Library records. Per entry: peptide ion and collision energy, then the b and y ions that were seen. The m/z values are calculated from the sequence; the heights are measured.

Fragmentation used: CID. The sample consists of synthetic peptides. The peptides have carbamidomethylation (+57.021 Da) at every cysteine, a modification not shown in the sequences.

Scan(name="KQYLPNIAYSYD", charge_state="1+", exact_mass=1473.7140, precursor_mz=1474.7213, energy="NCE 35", data=[(420.22, 6, "b3"), (533.31, 60, "b4"), (547.20, 18, "y4"), (618.24, 35, "y5"), (630.36, 21, "b5"), (731.32, 27, "y6"), (744.40, 74, "b6"), (845.37, 14, "y7"), (857.49, 394, "b7"), (928.53, 411, "b8"), (942.42, 999, "y8"), (1055.50, 224, "y9"), (1091.59, 703, "b9"), (1178.62, 406, "b10"), (1218.57, 72, "y10"), (1341.68, 797, "b11"), (1346.63, 101, "y11")])

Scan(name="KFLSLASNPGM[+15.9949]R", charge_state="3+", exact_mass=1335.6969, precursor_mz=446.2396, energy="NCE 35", data=[(175.12, 22, "y1"), (190.09, 1, "y3^2+"), (195.13, 2, "b3^2+"), (238.62, 410, "y4^2+"), (238.65, 410, "b4^2+"), (276.17, 13, "b2"), (295.64, 151, "y5^2+"), (322.15, 65, "y2"), (330.71, 191, "b6^2+"), (339.16, 126, "y6^2+"), (374.22, 176, "b7^2+"), (374.67, 176, "y7^2+"), (379.18, 106, "y3"), (389.25, 161, "b3"), (431.22, 624, "y8^2+"), (431.25, 624, "b8^2+"), (476.23, 999, "y4"), (476.29, 999, "b4"), (479.77, 26, "b9^2+"), (531.27, 38, "y10^2+"), (581.80, 20, "b11^2+"), (589.37, 150, "b5"), (590.27, 164, "y5"), (604.81, 451, "y11^2+"), (660.41, 246, "b6"), (677.30, 74, "y6"), (747.44, 90, "b7"), (748.34, 42, "y7"), (861.42, 153, "y8"), (861.48, 153, "b8"), (948.46, 2, "y9")])

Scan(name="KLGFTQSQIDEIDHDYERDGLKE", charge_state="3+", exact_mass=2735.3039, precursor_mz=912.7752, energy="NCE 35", data=[(274.17, 5, "b5^2+"), (276.16, 34, "y2"), (281.15, 4, "y5^2+"), (299.21, 12, "b3"), (338.19, 7, "b6^2+"), (359.20, 8, "y6^2+"), (389.24, 15, "y3"), (446.26, 192, "y4"), (446.28, 192, "b4"), (502.28, 13, "b9^2+"), (505.25, 25, "y8^2+"), (547.32, 35, "b5"), (559.80, 13, "b10^2+"), (561.29, 42, "y5"), (562.76, 28, "y9^2+"), (624.32, 25, "b11^2+"), (631.29, 737, "y10^2+"), (675.38, 60, "b6"), (688.81, 62, "y11^2+"), (717.39, 177, "y6"), (738.37, 29, "b13^2+"), (745.35, 151, "y12^2+"), (762.41, 59, "b7"), (806.90, 142, "b14^2+"), (809.87, 359, "y13^2+"), (846.43, 137, "y7"), (867.38, 115, "y14^2+"), (890.47, 126, "b8"), (923.93, 41, "y15^2+"), (945.95, 54, "b16^2+"), (987.96, 54, "y16^2+"), (1003.56, 80, "b9"), (1009.49, 447, "y8"), (1010.47, 329, "b17^2+"), (1031.47, 363, "y17^2+"), (1088.52, 36, "b18^2+"), (1095.50, 96, "y18^2+"), (1118.58, 336, "b10"), (1124.52, 285, "y9"), (1146.02, 999, "y19^2+"), (1146.03, 999, "b19^2+"), (1174.54, 278, "b20^2+"), (1219.56, 187, "y20^2+"), (1231.09, 313, "b21^2+"), (1248.07, 693, "y21^2+"), (1261.58, 269, "y10"), (1295.13, 28, "b22^2+"), (1304.61, 700, "y22^2+"), (1360.71, 79, "b12"), (1376.61, 107, "y11"), (1475.74, 358, "b13"), (1489.69, 37, "y12"), (1612.80, 8, "b14"), (1618.73, 48, "y13"), (1727.82, 10, "b15"), (1733.76, 24, "y14"), (1846.85, 10, "y15"), (1890.89, 1, "b16")])

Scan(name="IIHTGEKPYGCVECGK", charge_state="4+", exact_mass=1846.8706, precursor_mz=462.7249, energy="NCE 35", data=[(147.11, 11, "y1"), (182.59, 6, "y3^2+"), (182.62, 6, "b3^2+"), (204.13, 24, "y2"), (227.18, 15, "b2"), (233.14, 9, "b4^2+"), (247.11, 24, "y4^2+"), (260.49, 2, "b7^3+"), (296.64, 95, "y5^2+"), (326.18, 8, "b6^2+"), (347.19, 58, "b9^3+"), (364.16, 279, "y3"), (364.23, 279, "b3"), (366.20, 63, "b10^3+"), (376.66, 52, "y6^2+"), (390.22, 24, "b7^2+"), (405.17, 43, "y7^2+"), (419.54, 340, "b11^3+"), (438.75, 80, "b8^2+"), (452.56, 24, "b12^3+"), (493.21, 619, "y4"), (495.56, 71, "y13^3+"), (495.58, 71, "b13^3+"), (520.28, 70, "b9^2+"), (522.30, 18, "b5"), (535.23, 99, "y9^2+"), (541.24, 178, "y14^3+"), (548.79, 123, "b10^2+"), (548.92, 123, "b14^3+"), (567.93, 14, "b15^3+"), (578.94, 244, "y15^3+"), (592.28, 326, "y5"), (599.27, 26, "y10^2+"), (628.81, 999, "b11^2+"), (651.35, 34, "b6"), (663.79, 19, "y11^2+"), (678.34, 235, "b12^2+"), (692.31, 31, "y12^2+"), (742.83, 91, "y13^2+"), (742.86, 91, "b13^2+"), (752.31, 10, "y6"), (779.44, 15, "b7"), (809.33, 4, "y7"), (811.36, 3, "y14^2+"), (822.88, 1, "b14^2+"), (851.39, 6, "b15^2+"), (876.49, 1, "b8"), (1039.56, 1, "b9"), (1096.58, 1, "b10"), (1256.61, 1, "b11")])

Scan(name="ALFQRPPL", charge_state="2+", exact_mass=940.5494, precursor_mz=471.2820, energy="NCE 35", data=[(185.13, 90, "b2"), (229.15, 14, "y2"), (305.69, 3, "y5^2+"), (308.68, 1, "b5^2+"), (326.21, 149, "y3"), (332.20, 74, "b3"), (357.21, 12, "b6^2+"), (379.22, 999, "y6^2+"), (405.73, 41, "b7^2+"), (435.76, 50, "y7^2+"), (460.26, 41, "b4"), (482.31, 186, "y4"), (610.37, 219, "y5"), (616.36, 129, "b5"), (713.41, 7, "b6"), (757.44, 312, "y6"), (810.46, 5, "b7"), (870.52, 1, "y7")])

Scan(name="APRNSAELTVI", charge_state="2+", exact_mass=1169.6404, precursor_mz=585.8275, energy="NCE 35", data=[(169.10, 1, "b2"), (231.17, 75, "y2"), (299.16, 3, "b6^2+"), (325.20, 13, "b3"), (332.22, 21, "y3"), (363.68, 13, "b7^2+"), (420.22, 59, "b8^2+"), (439.24, 14, "b4"), (445.30, 24, "y4"), (470.75, 381, "b9^2+"), (520.28, 999, "b10^2+"), (526.27, 16, "b5"), (550.31, 30, "y10^2+"), (574.34, 10, "y5"), (597.31, 23, "b6"), (645.38, 2, "y6"), (726.35, 60, "b7"), (732.41, 2, "y7"), (839.44, 128, "b8"), (846.46, 1, "y8"), (940.48, 178, "b9"), (1002.56, 1, "y9"), (1039.55, 29, "b10")])

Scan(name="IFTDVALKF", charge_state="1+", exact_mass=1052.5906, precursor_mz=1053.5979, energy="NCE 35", data=[(294.18, 6, "y2"), (362.21, 29, "b3"), (407.27, 61, "y3"), (477.23, 119, "b4"), (478.30, 175, "y4"), (576.30, 125, "b5"), (577.37, 158, "y5"), (647.34, 999, "b6"), (692.40, 58, "y6"), (760.42, 780, "b7"), (793.45, 110, "y7"), (888.52, 230, "b8"), (940.51, 36, "y8")])

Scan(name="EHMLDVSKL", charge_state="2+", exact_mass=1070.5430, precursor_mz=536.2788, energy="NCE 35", data=[(256.12, 4, "b4^2+"), (260.20, 157, "y2"), (267.11, 306, "b2"), (281.17, 30, "y5^2+"), (347.23, 266, "y3"), (363.17, 3, "b6^2+"), (398.15, 245, "b3"), (403.23, 19, "y7^2+"), (406.68, 45, "b7^2+"), (446.30, 577, "y4"), (470.73, 999, "b8^2+"), (471.76, 443, "y8^2+"), (511.23, 149, "b4"), (561.32, 535, "y5"), (626.26, 250, "b5"), (674.41, 440, "y6"), (725.33, 208, "b6"), (805.45, 837, "y7"), (812.36, 373, "b7"), (940.46, 140, "b8"), (942.51, 7, "y8")])

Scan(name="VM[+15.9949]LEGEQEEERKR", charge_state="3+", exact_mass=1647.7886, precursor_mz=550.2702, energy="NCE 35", data=[(175.12, 10, "y1"), (230.16, 37, "y3^2+"), (247.11, 58, "b2"), (294.68, 6, "y4^2+"), (303.21, 1, "y2"), (359.20, 5, "y5^2+"), (360.20, 23, "b3"), (423.73, 3, "y6^2+"), (459.32, 2, "y3"), (487.75, 24, "y7^2+"), (489.24, 12, "b4"), (580.79, 133, "y9^2+"), (588.36, 4, "y4"), (645.31, 120, "y10^2+"), (673.80, 2, "b11^2+"), (675.30, 1, "b6"), (701.85, 999, "y11^2+"), (717.40, 5, "y5"), (737.85, 17, "b12^2+"), (775.37, 107, "y12^2+"), (803.36, 1, "b7"), (846.44, 1, "y6"), (932.40, 3, "b8"), (974.50, 1, "y7"), (1061.45, 1, "b9"), (1190.49, 1, "b10"), (1346.59, 1, "b11")])

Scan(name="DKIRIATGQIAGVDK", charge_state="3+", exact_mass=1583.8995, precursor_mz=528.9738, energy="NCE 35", data=[(179.11, 1, "b3^2+"), (181.11, 7, "y3^2+"), (244.13, 124, "b2"), (245.14, 68, "y5^2+"), (257.16, 24, "b4^2+"), (262.14, 128, "y2"), (301.68, 24, "y6^2+"), (313.70, 28, "b5^2+"), (349.22, 123, "b6^2+"), (357.21, 185, "b3"), (361.21, 42, "y3"), (365.71, 17, "y7^2+"), (394.22, 21, "y8^2+"), (399.75, 59, "b7^2+"), (418.23, 420, "y4"), (444.74, 49, "y9^2+"), (489.27, 994, "y5"), (492.29, 581, "b9^2+"), (513.31, 80, "b4"), (536.80, 11, "y11^2+"), (548.83, 222, "b10^2+"), (584.35, 259, "b11^2+"), (602.35, 656, "y6"), (612.86, 90, "b12^2+"), (614.85, 336, "y12^2+"), (626.40, 66, "b5"), (662.39, 229, "b13^2+"), (671.40, 999, "y13^2+"), (697.44, 155, "b6"), (719.90, 368, "b14^2+"), (730.41, 108, "y7"), (735.44, 14, "y14^2+"), (787.43, 208, "y8"), (798.48, 78, "b7"), (855.50, 80, "b8"), (888.48, 164, "y9"), (959.52, 20, "y10"), (983.56, 154, "b9"), (1072.60, 9, "y11"), (1096.65, 15, "b10"), (1167.68, 2, "b11"), (1224.71, 2, "b12"), (1323.77, 1, "b13")])

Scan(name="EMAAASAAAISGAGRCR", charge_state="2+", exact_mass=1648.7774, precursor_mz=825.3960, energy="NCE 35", data=[(261.09, 13, "b2"), (332.13, 69, "b3"), (335.15, 79, "y2"), (403.16, 39, "b4"), (438.73, 36, "y8^2+"), (474.20, 97, "b5"), (474.25, 97, "y9^2+"), (491.25, 37, "y3"), (509.76, 111, "y10^2+"), (545.28, 110, "y11^2+"), (548.27, 60, "y4"), (561.23, 52, "b6"), (588.80, 68, "y12^2+"), (619.31, 34, "y5"), (624.32, 104, "y13^2+"), (632.27, 45, "b7"), (658.32, 53, "b15^2+"), (676.33, 85, "y6"), (695.35, 208, "y15^2+"), (703.31, 205, "b8"), (738.34, 66, "b16^2+"), (760.87, 999, "y16^2+"), (763.36, 273, "y7"), (774.35, 118, "b9"), (876.45, 75, "y8"), (887.43, 65, "b10"), (947.48, 109, "y9"), (1018.52, 115, "y10"), (1031.48, 5, "b12"), (1089.56, 53, "y11"), (1159.54, 328, "b14"), (1176.59, 40, "y12"), (1247.63, 36, "y13"), (1315.64, 90, "b15"), (1318.66, 17, "y14"), (1389.70, 64, "y15"), (1475.67, 148, "b16")])

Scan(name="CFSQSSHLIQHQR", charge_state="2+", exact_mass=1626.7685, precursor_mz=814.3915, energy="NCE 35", data=[(303.18, 114, "y2"), (308.11, 52, "b2"), (395.14, 103, "b3"), (440.24, 427, "y3"), (466.26, 41, "y7^2+"), (474.21, 2, "b8^2+"), (509.78, 15, "y8^2+"), (523.20, 36, "b4"), (553.30, 92, "y9^2+"), (568.30, 999, "y4"), (610.23, 37, "b5"), (617.33, 43, "y10^2+"), (660.84, 535, "y11^2+"), (663.31, 42, "b11^2+"), (681.38, 735, "y5"), (697.26, 27, "b6"), (727.34, 35, "b12^2+"), (734.38, 124, "y12^2+"), (794.46, 504, "y6"), (834.32, 163, "b7"), (931.52, 498, "y7"), (947.40, 460, "b8"), (1018.55, 367, "y8"), (1060.49, 543, "b9"), (1105.59, 433, "y9"), (1188.55, 277, "b10"), (1233.64, 62, "y10"), (1320.68, 135, "y11"), (1325.61, 136, "b11"), (1453.66, 116, "b12")])

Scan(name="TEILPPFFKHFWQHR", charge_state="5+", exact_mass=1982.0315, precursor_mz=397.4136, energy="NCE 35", data=[(147.42, 37, "y3^3+"), (175.12, 48, "y1"), (209.44, 13, "y4^3+"), (220.62, 17, "y3^2+"), (231.10, 485, "b2"), (258.47, 58, "y5^3+"), (312.18, 98, "y2"), (344.18, 458, "b3"), (346.85, 27, "y7^3+"), (387.20, 158, "y5^2+"), (395.87, 6, "y8^3+"), (404.23, 4, "b10^3+"), (440.24, 178, "y3"), (444.90, 999, "y9^3+"), (453.25, 17, "b11^3+"), (455.73, 141, "y6^2+"), (457.27, 855, "b4"), (509.60, 17, "y11^3+"), (515.27, 19, "b12^3+"), (519.77, 32, "y7^2+"), (537.31, 16, "b9^2+"), (547.29, 109, "y12^3+"), (554.32, 120, "b5"), (593.31, 118, "y8^2+"), (603.65, 3, "b14^3+"), (605.83, 7, "b10^2+"), (626.32, 10, "y4"), (651.37, 27, "b6"), (666.84, 23, "y9^2+"), (679.37, 10, "b11^2+"), (773.38, 7, "y5")])

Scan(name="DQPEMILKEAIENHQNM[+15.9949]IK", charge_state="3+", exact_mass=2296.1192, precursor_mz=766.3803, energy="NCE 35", data=[(244.09, 35, "b2"), (260.20, 1, "y2"), (261.14, 2, "y4^2+"), (341.15, 2, "b3"), (393.70, 7, "y6^2+"), (407.23, 6, "y3"), (450.72, 26, "y7^2+"), (470.19, 6, "b4"), (478.25, 3, "b8^2+"), (515.24, 4, "y8^2+"), (521.28, 16, "y4"), (542.77, 2, "b9^2+"), (571.78, 8, "y9^2+"), (578.29, 6, "b10^2+"), (601.23, 12, "b5"), (607.30, 17, "y10^2+"), (634.83, 7, "b11^2+"), (649.33, 20, "y5"), (671.82, 10, "y11^2+"), (699.35, 9, "b12^2+"), (714.31, 6, "b6"), (735.87, 21, "y12^2+"), (756.37, 4, "b13^2+"), (786.39, 12, "y6"), (792.41, 35, "y13^2+"), (824.90, 14, "b14^2+"), (827.40, 7, "b7"), (848.96, 51, "y14^2+"), (888.93, 11, "b15^2+"), (900.44, 16, "y7"), (914.48, 86, "y15^2+"), (945.95, 12, "b16^2+"), (955.49, 12, "b8"), (979.00, 28, "y16^2+"), (1019.47, 62, "b17^2+"), (1027.52, 999, "y17^2+"), (1029.48, 13, "y8"), (1076.01, 32, "b18^2+"), (1084.53, 8, "b9"), (1091.55, 1, "y18^2+"), (1142.56, 8, "y9"), (1155.57, 9, "b10"), (1213.60, 1, "y10"), (1268.66, 7, "b11"), (1342.64, 5, "y11"), (1397.70, 1, "b12"), (1470.74, 1, "y12"), (1511.74, 1, "b13"), (1648.80, 1, "b14")])